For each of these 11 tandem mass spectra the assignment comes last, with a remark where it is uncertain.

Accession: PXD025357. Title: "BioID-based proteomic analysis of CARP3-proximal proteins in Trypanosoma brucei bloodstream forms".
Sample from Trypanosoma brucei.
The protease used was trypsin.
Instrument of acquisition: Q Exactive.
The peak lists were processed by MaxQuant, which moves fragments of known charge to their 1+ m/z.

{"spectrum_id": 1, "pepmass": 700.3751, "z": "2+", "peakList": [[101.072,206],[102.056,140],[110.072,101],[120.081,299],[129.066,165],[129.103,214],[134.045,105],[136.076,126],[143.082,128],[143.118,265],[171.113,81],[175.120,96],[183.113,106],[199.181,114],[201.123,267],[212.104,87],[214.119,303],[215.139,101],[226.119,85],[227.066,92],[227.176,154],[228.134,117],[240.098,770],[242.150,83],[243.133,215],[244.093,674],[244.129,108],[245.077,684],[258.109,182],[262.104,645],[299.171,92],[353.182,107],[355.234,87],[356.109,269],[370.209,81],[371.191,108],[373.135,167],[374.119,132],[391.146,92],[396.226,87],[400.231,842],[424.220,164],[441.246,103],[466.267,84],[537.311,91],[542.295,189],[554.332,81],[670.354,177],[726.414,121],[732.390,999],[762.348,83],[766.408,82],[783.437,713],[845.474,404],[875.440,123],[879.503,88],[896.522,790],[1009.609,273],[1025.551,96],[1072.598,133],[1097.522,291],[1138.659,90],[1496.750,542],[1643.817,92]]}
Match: GIDKQGALLLEQD
Confidence: 0.99
Molecular formula: C60H102N16O22
Precursor mass error: +0.1 ppm
Bonds covered: 8 of 12
Stretches of unproven order: G1-I2, D3-Q5, G6-A7
Explained peaks: [(896.522, "b9"), (783.437, "b8"), (245.077, "y2-NH3"), (244.093, "y2-H2O"), (262.104, "y2"), (1009.609, "b10"), (143.118, "a2"), (101.072, "Imm-Q"), (542.295, "b5"), (670.354, "b7"), (373.135, "y3-H2O"), (102.056, "Imm-E"), (374.119, "y3-NH3"), (371.191, "internal LEQ"), (353.182, "internal LEQ-H2O"), (134.045, "y1"), (391.146, "y3"), (1138.659, "b11"), (879.503, "b9-NH3"), (355.234, "internal GALL"), (396.226, "b4-H2O"), (242.150, "internal GAL"), (766.408, "b8-NH3"), (171.113, "b2"), (370.209, "internal QGAL")]

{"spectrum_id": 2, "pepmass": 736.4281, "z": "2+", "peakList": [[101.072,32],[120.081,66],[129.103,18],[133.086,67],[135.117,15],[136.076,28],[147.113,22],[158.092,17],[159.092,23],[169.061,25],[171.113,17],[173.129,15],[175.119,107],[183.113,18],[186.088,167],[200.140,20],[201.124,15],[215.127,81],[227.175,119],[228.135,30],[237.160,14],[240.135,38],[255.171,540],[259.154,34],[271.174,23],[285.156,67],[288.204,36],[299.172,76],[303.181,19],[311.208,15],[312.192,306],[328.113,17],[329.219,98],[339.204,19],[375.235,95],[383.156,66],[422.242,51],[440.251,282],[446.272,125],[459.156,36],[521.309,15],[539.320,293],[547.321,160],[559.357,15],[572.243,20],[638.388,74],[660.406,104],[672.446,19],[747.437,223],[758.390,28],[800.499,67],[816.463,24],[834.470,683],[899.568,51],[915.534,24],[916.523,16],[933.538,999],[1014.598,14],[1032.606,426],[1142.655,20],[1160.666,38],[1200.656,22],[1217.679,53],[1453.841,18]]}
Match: [Formyl]-LIGQVVSSLTASLR
Confidence: 0.75
Alternative assignments: other - 0.25
Explained peaks: [(933.538, "y9"), (834.470, "y8"), (255.171, "b2"), (1032.606, "y10"), (312.192, "b3"), (539.320, "b5"), (440.251, "b4"), (747.437, "y7"), (186.088, "internal GQ"), (547.321, "y5"), (446.272, "y4"), (227.175, "a2"), (175.119, "y1"), (660.406, "y6"), (375.235, "y3"), (299.172, "internal IGQ"), (638.388, "b6"), (285.156, "internal GQV"), (1217.679, "y12"), (422.242, "b4-H2O"), (1160.666, "y11"), (288.204, "y2"), (101.072, "Imm-Q"), (228.135, "internal QV"), (816.463, "y8-H2O"), (915.534, "y9-H2O"), (271.174, "y2-NH3"), (1200.656, "y12-NH3"), (1142.655, "y11-H2O"), (200.140, "internal QV-CO"), (183.113, "internal SL-H2O"), (158.092, "y1-NH3"), (171.113, "internal IG"), (201.124, "internal SL"), (521.309, "b5-H2O"), (173.129, "internal SL-CO"), (1014.598, "y10-H2O"), (237.160, "b2-H2O")]

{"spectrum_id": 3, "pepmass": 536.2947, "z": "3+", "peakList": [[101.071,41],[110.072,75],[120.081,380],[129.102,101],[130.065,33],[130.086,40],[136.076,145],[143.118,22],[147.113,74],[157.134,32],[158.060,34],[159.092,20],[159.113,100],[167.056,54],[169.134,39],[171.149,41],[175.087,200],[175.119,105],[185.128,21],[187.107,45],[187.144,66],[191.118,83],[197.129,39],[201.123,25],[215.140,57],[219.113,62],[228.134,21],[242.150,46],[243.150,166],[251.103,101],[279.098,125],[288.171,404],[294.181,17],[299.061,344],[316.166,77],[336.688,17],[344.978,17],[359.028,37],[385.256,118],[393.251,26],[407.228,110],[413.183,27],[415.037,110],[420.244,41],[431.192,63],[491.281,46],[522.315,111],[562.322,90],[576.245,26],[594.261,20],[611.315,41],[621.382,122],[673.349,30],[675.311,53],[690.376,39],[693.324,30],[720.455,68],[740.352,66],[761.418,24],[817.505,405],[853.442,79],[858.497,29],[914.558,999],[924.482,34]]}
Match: W[Oxidation]LDYVPPVVHPLR
Confidence: 0.75
Alternative assignments: other - 0.25
Explained peaks: [(914.558, "y8"), (817.505, "y7"), (288.171, "a2"), (175.087, "a1"), (136.076, "Imm-Y"), (279.098, "internal DY"), (621.382, "y5"), (385.256, "y3"), (522.315, "y4"), (175.119, "y1"), (251.103, "internal DY-CO"), (316.166, "b2"), (110.072, "Imm-H"), (720.455, "y6"), (431.192, "b3"), (675.311, "b5-H2O"), (197.129, "internal VP"), (169.134, "internal VP-CO"), (693.324, "b5"), (413.183, "b3-H2O"), (393.251, "internal VPPV"), (576.245, "b4-H2O"), (594.261, "b4"), (159.092, "Imm-W"), (294.181, "internal VPP")]

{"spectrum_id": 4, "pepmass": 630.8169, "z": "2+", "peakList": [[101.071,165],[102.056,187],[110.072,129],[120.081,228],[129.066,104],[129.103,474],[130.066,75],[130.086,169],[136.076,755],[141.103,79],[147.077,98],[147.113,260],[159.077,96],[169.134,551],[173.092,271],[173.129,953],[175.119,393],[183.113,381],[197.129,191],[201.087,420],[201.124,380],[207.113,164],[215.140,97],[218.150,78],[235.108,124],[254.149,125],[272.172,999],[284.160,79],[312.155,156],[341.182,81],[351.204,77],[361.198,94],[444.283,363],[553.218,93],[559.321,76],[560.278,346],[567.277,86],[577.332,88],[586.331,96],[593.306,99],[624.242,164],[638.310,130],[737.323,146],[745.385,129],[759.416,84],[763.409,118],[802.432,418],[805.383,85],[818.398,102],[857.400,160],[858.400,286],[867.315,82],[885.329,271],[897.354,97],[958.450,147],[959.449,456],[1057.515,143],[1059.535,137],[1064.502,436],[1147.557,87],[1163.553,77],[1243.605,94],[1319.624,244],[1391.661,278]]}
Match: PVGDEGINQFGK
Confidence: 0.90
Molecular formula: C55H85N15O19
Precursor mass error: +3.7 ppm
Bonds covered: 6 of 11
Stretches of unproven order: P1-V2, D4-E5, G6-I7, N8-Q9, F10-G11
Explained peaks: [(169.134, "a2"), (129.103, "y1-H2O"), (1064.502, "y10"), (147.113, "y1"), (120.081, "Imm-F"), (197.129, "b2"), (102.056, "Imm-E"), (130.086, "y1-NH3"), (101.071, "Imm-Q"), (254.149, "b3"), (763.409, "y7"), (593.306, "y5"), (351.204, "y3")]

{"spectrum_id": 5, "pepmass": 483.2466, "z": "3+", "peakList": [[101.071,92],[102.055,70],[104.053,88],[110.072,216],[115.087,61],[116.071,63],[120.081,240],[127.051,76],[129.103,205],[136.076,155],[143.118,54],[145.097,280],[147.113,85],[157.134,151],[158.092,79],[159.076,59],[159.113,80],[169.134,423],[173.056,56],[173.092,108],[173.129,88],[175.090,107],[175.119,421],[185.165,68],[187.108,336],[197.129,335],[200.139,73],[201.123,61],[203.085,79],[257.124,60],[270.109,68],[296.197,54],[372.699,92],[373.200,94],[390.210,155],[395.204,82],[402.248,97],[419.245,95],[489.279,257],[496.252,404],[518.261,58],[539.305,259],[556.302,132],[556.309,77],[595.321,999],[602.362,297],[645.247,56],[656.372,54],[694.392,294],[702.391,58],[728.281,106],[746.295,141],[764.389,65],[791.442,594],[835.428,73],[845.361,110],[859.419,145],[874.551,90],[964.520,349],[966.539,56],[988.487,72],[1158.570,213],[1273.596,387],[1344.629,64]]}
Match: EDREDTVLVNTR selected as M+1
Confidence: 0.99
Molecular formula: C58H99N19O24
Bonds covered: 6 of 11
Stretches of unproven order: E1-D5, N10-T11
Explained peaks: [(175.119, "y1"), (602.362, "y5"), (489.279, "y4"), (390.210, "y3"), (746.295, "b6"), (845.361, "b7"), (728.281, "b6-H2O"), (158.092, "y1-NH3"), (102.055, "a1"), (645.247, "b5")]

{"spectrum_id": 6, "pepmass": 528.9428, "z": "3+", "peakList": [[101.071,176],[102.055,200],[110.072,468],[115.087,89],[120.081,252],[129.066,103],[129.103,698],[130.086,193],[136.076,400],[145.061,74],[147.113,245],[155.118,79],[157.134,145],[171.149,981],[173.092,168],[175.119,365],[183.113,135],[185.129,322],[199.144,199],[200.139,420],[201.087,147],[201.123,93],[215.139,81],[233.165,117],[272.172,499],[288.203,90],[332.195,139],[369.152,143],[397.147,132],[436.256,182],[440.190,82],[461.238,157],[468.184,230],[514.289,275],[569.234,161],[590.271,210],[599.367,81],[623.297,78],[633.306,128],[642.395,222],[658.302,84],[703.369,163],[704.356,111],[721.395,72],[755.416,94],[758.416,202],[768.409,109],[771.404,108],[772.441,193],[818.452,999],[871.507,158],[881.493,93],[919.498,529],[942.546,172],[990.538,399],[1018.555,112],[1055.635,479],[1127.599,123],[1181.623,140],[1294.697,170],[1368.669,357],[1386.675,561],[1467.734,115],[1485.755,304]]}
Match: VVGSDHATPNYK[Formyl]LR
Confidence: 0.80
Alternative assignments: other - 0.20
Explained peaks: [(818.452, "y6"), (171.149, "a2"), (1386.675, "y12"), (919.498, "y7"), (110.072, "Imm-H"), (136.076, "Imm-Y"), (990.538, "y8"), (175.119, "y1"), (1368.669, "y12-H2O"), (1485.755, "y13"), (199.144, "b2"), (173.092, "internal AT"), (397.147, "internal GSDH"), (1127.599, "y9"), (1467.734, "y13-H2O"), (288.203, "y2"), (145.061, "internal GS"), (721.395, "y5")]

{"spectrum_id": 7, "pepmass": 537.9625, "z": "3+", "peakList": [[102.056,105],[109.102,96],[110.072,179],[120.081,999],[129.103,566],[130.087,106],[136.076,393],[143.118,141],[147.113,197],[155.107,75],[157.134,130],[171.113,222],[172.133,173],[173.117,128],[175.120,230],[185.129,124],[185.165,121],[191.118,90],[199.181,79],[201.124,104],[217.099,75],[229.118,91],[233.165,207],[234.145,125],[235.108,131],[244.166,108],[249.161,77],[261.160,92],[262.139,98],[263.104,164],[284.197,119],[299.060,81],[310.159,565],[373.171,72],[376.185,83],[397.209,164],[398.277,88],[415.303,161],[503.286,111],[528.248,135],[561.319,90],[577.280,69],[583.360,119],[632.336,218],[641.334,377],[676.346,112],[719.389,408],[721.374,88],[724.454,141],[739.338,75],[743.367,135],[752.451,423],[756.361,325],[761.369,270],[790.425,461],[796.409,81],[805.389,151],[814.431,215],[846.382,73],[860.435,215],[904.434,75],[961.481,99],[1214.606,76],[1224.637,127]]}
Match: KLGVK[Biotin]VEELQDK
Confidence: 0.90
Molecular formula: C71H122N18O22S
Precursor mass error: -2.8 ppm
Bonds covered: 7 of 11
Stretches of unproven order: K1-V4, L9-Q10
Explained peaks: [(129.103, "y1-H2O"), (752.451, "b5"), (761.369, "y6"), (632.336, "y5"), (860.435, "y7"), (147.113, "y1"), (724.454, "a5"), (743.367, "y6-H2O"), (503.286, "y4"), (130.087, "y1-NH3"), (102.056, "Imm-E"), (262.139, "y2"), (398.277, "b4"), (1214.606, "y8"), (373.171, "y3-NH3")]

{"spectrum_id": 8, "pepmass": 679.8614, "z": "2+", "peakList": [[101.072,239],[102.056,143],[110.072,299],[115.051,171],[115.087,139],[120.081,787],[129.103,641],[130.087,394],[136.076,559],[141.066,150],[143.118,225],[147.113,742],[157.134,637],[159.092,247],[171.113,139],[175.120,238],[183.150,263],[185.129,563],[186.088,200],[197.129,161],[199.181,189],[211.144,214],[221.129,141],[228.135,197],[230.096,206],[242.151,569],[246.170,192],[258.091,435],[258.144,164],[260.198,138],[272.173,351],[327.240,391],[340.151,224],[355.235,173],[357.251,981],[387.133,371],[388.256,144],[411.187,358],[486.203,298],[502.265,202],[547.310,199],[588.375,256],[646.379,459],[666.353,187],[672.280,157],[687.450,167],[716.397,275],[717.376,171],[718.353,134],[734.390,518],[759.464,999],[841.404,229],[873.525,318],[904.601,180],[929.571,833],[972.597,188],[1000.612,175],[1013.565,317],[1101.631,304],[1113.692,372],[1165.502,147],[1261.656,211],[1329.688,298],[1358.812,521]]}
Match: PC[Carbamidomethyl]EVWVSILQK
Confidence: 0.99
Molecular formula: C62H99N15O17S
Precursor mass error: +1.4 ppm
Bonds covered: 8 of 10
Stretches of unproven order: S7-I8, L9-Q10
Explained peaks: [(147.113, "y1"), (129.103, "y1-H2O"), (258.091, "b2"), (130.087, "y1-NH3"), (387.133, "b3"), (873.525, "y7"), (1101.631, "y9"), (486.203, "b4"), (588.375, "y5"), (159.092, "Imm-W"), (101.072, "Imm-Q"), (1261.656, "y10"), (230.096, "a2"), (972.597, "y8"), (355.235, "internal ILQ"), (687.450, "y6"), (258.144, "y2-NH3"), (672.280, "b5"), (388.256, "y3"), (102.056, "Imm-E")]

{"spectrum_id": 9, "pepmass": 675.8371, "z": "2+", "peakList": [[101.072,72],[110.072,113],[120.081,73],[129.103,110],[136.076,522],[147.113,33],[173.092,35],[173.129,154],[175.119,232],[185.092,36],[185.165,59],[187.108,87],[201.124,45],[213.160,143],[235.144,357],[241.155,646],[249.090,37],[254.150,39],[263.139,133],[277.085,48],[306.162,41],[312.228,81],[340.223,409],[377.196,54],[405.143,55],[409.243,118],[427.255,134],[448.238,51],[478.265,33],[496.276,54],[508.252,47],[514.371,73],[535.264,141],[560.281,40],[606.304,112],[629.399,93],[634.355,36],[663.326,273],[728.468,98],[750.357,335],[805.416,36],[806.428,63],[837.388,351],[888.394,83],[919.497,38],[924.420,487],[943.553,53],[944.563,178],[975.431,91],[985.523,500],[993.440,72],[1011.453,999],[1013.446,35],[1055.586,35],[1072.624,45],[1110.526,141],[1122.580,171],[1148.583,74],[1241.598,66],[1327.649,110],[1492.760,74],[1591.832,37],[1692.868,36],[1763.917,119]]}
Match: [Formyl]-VIVSSSSGASAAMR
Confidence: 0.85
Alternative assignments: other - 0.15
Molecular formula: C54H95N17O21S
Precursor mass error: -0.9 ppm
Bonds covered: 12 of 13
Stretches of unproven order: V1-I2
Explained peaks: [(1011.453, "y11"), (241.155, "b2"), (924.420, "y10"), (340.223, "b3"), (837.388, "y9"), (750.357, "y8"), (663.326, "y7"), (175.119, "y1"), (213.160, "a2"), (535.264, "y5"), (1110.526, "y12"), (427.255, "b4"), (409.243, "b4-H2O"), (606.304, "y6"), (187.108, "internal VS"), (312.228, "a3"), (993.440, "y11-H2O"), (496.276, "b5-H2O"), (377.196, "y3"), (448.238, "y4"), (306.162, "y2")]

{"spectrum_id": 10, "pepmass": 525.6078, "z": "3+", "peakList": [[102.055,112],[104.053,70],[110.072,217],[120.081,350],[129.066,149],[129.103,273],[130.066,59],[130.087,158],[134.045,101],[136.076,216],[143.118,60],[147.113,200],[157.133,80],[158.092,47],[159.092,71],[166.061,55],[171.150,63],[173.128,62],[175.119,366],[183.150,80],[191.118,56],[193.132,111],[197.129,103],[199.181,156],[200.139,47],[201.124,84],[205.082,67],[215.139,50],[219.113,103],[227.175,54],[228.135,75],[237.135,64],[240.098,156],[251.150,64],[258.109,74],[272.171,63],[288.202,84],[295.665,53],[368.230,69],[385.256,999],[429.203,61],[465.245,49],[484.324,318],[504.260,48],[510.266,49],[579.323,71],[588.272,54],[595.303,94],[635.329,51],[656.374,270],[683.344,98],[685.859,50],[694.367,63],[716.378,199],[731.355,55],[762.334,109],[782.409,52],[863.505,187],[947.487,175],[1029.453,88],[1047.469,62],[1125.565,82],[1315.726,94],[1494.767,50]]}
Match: EQINVTPLGDVPLR with an aluminium ion in place of three protons (+23.958 Da); the site is not settled
Confidence: 0.20
Alternative assignments: EQLNVTPLGDVPLR and an aluminium ion in place of three protons (+23.958 Da), position not fixed by the fragments - 0.20; other - 0.60
Explained peaks, assuming the first: [(385.256, "y3"), (175.119, "y1"), (484.324, "y4"), (240.098, "b2-H2O"), (102.055, "a1"), (193.132, "y3++"), (288.202, "y2"), (258.109, "b2"), (368.230, "y3-NH3"), (782.409, "b7"), (158.092, "y1-NH3")]

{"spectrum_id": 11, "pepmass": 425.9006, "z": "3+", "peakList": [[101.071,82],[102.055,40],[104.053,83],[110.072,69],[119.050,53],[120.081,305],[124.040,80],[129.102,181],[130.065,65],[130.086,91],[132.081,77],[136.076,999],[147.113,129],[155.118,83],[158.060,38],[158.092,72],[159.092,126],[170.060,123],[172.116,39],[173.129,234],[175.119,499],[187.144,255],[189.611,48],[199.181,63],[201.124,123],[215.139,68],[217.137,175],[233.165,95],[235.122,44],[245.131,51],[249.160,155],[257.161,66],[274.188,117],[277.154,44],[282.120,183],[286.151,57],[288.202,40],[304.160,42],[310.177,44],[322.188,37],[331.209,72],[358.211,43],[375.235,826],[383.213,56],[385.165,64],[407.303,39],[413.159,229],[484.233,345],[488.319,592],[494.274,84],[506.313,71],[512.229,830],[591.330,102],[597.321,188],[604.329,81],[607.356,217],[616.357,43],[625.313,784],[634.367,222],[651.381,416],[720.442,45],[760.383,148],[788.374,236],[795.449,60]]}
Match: SH[Carbamidomethyl]MVLYITVR
Confidence: 0.55
Alternative assignments: [Carbamidomethyl]-SHMVLYITVR - 0.20; other - 0.25
Explained peaks, assuming the first: [(136.076, "Imm-Y"), (512.229, "b4"), (375.235, "y3"), (625.313, "b5"), (488.319, "y4"), (175.119, "y1"), (651.381, "y5"), (484.233, "a4"), (187.144, "internal IT-CO"), (788.374, "b6"), (173.129, "internal TV-CO"), (413.159, "b3"), (597.321, "a5"), (282.120, "b2"), (249.160, "internal LY-CO"), (760.383, "a6"), (201.124, "internal TV"), (274.188, "y2"), (104.053, "Imm-M"), (158.092, "y1-NH3"), (110.072, "Imm-H"), (215.139, "internal IT"), (257.161, "y2-NH3"), (385.165, "a3"), (277.154, "internal LY"), (358.211, "y3-NH3")]